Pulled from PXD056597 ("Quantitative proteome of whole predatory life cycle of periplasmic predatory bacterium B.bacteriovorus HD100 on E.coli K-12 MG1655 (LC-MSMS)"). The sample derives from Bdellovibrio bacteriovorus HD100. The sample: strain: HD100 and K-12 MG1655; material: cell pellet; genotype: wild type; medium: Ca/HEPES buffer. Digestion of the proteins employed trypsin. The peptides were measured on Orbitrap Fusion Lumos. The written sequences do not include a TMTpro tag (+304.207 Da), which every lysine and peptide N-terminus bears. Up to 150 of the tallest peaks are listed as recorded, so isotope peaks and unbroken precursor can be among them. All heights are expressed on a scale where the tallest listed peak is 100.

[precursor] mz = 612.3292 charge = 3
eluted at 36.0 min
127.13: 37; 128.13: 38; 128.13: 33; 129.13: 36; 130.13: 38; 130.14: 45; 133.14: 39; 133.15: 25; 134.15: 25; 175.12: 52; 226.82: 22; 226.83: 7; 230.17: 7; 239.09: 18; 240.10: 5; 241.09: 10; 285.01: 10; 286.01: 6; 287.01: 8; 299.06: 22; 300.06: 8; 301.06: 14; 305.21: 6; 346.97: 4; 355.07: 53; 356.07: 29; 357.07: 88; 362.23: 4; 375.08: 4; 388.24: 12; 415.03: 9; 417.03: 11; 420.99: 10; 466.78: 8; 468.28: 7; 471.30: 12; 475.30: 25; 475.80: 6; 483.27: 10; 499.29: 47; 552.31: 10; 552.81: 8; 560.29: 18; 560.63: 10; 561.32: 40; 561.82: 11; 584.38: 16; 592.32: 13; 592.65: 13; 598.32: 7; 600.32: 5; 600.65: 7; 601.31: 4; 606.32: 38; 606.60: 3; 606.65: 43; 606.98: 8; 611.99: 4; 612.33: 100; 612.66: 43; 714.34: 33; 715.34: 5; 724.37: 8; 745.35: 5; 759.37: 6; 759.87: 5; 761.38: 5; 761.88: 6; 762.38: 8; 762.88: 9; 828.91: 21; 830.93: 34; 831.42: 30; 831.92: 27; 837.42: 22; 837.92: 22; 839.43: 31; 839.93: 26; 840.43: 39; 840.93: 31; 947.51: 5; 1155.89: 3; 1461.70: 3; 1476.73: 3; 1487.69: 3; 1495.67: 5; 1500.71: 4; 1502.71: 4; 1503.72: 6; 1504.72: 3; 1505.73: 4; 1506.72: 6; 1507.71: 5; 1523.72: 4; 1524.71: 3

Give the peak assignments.
175.12 = y1 +R, 388.24 = y3 +GR, 475.30 = y5^2 +KE, 561.32 = y7^2 +GD, 468.28 = b1 +Y, 714.34 = b3 +MD, 724.37 = b7^2, 830.93 = b9^2 +GR, 466.78 = y5-17^2, 552.31 = y7-18^2, 552.81 = y7-17^2, 606.32 = parent-18^3, 612.33 = parent^3, 305.21 = tag ion, 127.13 = tag reporter, 128.13 = tag reporter, 128.13 = tag reporter, 129.13 = tag reporter, 130.13 = tag reporter, 130.14 = tag reporter, 133.14 = tag reporter, 133.15 = tag reporter, 134.15 = tag reporter, 475.80 = y5^2 M+1, 561.82 = y7^2 M+1, 606.65 = parent-18^3 M+1, 606.98 = parent-18^3 M+2, 612.66 = parent^3 M+1, 715.34 = b3 M+1

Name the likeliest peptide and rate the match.
YMDGDKEGRR
Estimated probability: 90%
Other contenders: none